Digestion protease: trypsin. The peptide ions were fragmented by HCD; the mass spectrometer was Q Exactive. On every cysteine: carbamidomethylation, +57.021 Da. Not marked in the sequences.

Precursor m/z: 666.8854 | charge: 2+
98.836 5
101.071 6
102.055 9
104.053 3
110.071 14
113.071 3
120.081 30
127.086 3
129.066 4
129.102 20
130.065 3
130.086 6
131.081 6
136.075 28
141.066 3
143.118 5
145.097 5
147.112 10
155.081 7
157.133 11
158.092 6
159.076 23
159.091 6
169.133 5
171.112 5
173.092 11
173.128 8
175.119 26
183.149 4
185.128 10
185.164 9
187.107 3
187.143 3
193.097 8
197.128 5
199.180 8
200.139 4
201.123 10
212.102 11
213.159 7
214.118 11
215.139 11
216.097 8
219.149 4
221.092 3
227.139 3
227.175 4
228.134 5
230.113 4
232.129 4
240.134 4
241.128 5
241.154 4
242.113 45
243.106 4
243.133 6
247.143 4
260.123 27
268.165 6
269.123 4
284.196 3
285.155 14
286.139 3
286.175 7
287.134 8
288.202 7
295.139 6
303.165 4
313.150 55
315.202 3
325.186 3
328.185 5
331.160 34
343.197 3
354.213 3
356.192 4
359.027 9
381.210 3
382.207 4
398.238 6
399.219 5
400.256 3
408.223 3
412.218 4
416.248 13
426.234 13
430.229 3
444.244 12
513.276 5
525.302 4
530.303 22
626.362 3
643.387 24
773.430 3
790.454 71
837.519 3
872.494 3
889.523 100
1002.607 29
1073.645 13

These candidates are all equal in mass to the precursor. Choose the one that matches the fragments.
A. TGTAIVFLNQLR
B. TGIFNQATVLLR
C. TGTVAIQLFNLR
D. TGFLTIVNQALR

Final answer: A, TGTAIVFLNQLR. Matched b and y ion counts: 12 for A, 3 for B, 7 for C and 3 for D.

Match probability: 99%
Assignments: y7 889.523 | y6 790.454 | b4-H2O 313.150 | b3-H2O 242.113 | b4 331.160 | imm(F) 120.081 | y8 1002.607 | b3 260.123 | y1 175.119 | y5 643.387 | b2 159.076 | y4 530.303 | y9 1073.645 | a5 416.248 | b5-H2O 426.234 | b5 444.244 | internal AI-CO 157.133 | internal TA 173.092 | internal GTA-H2O 212.102 | internal AI 185.128 | internal IV-CO 185.164 | internal TA-H2O 155.081 | internal IV 213.159 | y2 288.202 | internal TAI 286.175 | a2 131.081 | imm(Q) 101.071 | internal TAI-H2O 268.165 | y1-NH3 158.092 | internal TA-CO 145.097 | y4-NH3 513.276 | internal LN 228.134 | b6-H2O 525.302 | a4 303.165 | internal GTA 230.113 | internal NQ 243.106 | internal LN-CO 200.139 | internal VF 247.143 | internal VF-CO 219.149 | a3 232.129 | internal LNQ 356.192 | b2-H2O 141.066 | internal GTAI 343.197 | y6-NH3 773.430 | y5-NH3 626.362 | internal AIV 284.196 | y7-NH3 872.494